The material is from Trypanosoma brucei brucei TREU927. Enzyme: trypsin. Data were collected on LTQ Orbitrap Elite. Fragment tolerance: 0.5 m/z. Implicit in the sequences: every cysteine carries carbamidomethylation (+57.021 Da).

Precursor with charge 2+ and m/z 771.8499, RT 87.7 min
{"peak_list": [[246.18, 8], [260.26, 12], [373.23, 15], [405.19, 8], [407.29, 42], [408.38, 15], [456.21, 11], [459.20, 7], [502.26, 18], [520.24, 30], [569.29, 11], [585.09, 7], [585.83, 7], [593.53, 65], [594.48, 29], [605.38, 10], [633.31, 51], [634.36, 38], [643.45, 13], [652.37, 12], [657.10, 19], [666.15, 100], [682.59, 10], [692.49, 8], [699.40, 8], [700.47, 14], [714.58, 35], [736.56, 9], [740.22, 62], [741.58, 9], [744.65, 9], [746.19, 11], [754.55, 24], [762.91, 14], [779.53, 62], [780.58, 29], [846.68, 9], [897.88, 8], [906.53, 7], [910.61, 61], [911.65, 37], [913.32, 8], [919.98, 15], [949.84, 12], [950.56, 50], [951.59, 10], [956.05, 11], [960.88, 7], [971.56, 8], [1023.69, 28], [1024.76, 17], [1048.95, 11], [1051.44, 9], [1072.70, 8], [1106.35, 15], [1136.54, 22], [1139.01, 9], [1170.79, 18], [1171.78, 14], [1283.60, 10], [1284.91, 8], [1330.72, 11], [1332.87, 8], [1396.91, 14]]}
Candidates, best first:
* DPCM[+15.9949]LMWWFLK, high, 99%
Precursor error: -1.1 ppm
Share of listed intensity explained: 63%
Protein match: 50S ribosomal protein L13, putative (Tb04.5E12.380, Q580D5)
Protein's organism: Trypanosoma brucei
Observed mass: 1541.685 Da
Order not shown by the fragments: L10-K11
Annotated peaks: 666.15 y9^2; 593.53 y4; 779.53 y5; 910.61 y6; 633.31 b5; 950.56 b7; 407.29 y3; 911.65 y6 M+1; 714.58 y10^2; 520.24 b4; 594.48 y4 M+1; 780.58 y5 M+1; 1023.69 y7; 1136.54 b8; 502.26 b4-H2O; 1170.79 y8; 1024.76 y7 M+1; 373.23 b3; 408.38 y3 M+1; 762.91 precursor-H2O^2; 1171.78 y8 M+1; 260.26 y2; 1330.72 y9; 605.38 a5; 951.59 b7 M+1; 1283.60 b9; 585.83 y8^2